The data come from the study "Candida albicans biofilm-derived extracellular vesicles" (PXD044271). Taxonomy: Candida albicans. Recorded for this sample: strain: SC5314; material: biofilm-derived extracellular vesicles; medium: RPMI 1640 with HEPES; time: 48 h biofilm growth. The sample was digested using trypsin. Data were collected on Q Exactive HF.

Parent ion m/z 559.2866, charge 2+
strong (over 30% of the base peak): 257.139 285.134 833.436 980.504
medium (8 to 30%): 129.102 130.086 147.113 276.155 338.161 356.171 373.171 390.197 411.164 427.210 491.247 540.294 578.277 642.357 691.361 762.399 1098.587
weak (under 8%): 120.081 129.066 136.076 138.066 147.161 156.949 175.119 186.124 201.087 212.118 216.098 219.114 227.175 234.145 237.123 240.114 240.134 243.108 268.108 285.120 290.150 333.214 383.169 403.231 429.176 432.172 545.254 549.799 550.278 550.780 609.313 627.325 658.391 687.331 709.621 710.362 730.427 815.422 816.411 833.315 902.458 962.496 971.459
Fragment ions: 147.113 y1 +K, 276.155 y2 +E, 390.197 y3 +N, 491.247 y4 +T, 578.277 y5 +S, 691.361 y6 +L, 762.399 y7 +A, 833.436 y8 +A, 980.504 y9 +F, 285.134 b2 +HF, 356.171 b3 +A, 427.210 b4 +A, 540.294 b5 +L, 627.325 b6 +S, 971.459 b9 +TNE, 129.102 y1-18, 130.086 y1-17, 373.171 y3-17, 815.422 y8-18, 816.411 y8-17, 962.496 y9-18, 338.161 b3-18, 609.313 b6-18, 710.362 b7-18, 257.139 a2, 550.278 parent-18^2, 216.098 internal-TN, 219.114 internal-FA, 290.150 internal-FAA, 403.231 internal-FAAL, 432.172 internal-STNE, 120.081 Imm-F, 550.780 parent-18^2 isotope
Candidates, best first:
#1 HFAALSTNEK, probability 99%
PTMs: none | Theoretical neutral mass: 1116.5564 Da | Precursor mass error: +2.0 ppm | Explained intensity: 79% | Bond coverage: 9 of 9 | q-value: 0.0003 | Protein: Glucose-6-phosphate isomerase (PGI1, P83780) | Position in protein: 246-255 | Species: Candida albicans | Neutral mass: 1116.559 Da